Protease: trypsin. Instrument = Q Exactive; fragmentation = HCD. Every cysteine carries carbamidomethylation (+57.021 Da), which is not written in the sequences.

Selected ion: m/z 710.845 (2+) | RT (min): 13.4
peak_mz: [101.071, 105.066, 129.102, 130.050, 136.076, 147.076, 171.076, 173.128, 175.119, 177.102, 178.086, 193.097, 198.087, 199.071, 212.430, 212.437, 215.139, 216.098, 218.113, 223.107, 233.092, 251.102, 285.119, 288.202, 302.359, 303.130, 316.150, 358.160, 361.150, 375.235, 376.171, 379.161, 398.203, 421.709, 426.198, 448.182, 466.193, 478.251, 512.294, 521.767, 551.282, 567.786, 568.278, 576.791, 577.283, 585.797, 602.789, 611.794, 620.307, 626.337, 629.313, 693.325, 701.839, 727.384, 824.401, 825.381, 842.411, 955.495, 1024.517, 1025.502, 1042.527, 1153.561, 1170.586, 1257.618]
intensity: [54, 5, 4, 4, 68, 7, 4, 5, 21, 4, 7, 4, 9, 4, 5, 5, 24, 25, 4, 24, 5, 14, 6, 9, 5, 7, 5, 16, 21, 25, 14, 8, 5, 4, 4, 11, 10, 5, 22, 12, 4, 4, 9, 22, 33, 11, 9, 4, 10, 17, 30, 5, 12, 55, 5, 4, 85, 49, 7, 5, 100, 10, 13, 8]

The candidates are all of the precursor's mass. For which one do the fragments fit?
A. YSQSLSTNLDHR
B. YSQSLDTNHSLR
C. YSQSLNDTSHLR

Answer: B

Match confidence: 0.99
Annotated peaks: y1 (175.119); y2 (288.202); y3 (375.235); y4 (512.294); y5 (626.337); y6 (727.384); y7 (842.411); y7^2 (421.709); y8 (955.495); y8^2 (478.251); y9 (1042.527); y9^2 (521.767); y10 (1170.586); y10^2 (585.797); y11 (1257.618); y11^2 (629.313); b2 (251.102); b3 (379.161); b4 (466.193); y7-H2O (824.401); y7-NH3 (825.381); y9-H2O (1024.517); y9-NH3 (1025.502); y10-NH3 (1153.561); y10-H2O^2 (576.791); y10-NH3^2 (577.283); y11-H2O^2 (620.307); b2-H2O (233.092); b3-H2O (361.150); b4-H2O (448.182); a2 (223.107); precursor-H2O^2 (701.839); int. SQ-H2O (198.087); int. SQ (216.098); int. SQS-H2O (285.119); int. SQS (303.130); int. SLD (316.150); Imm-Q (101.071); Imm-Y (136.076)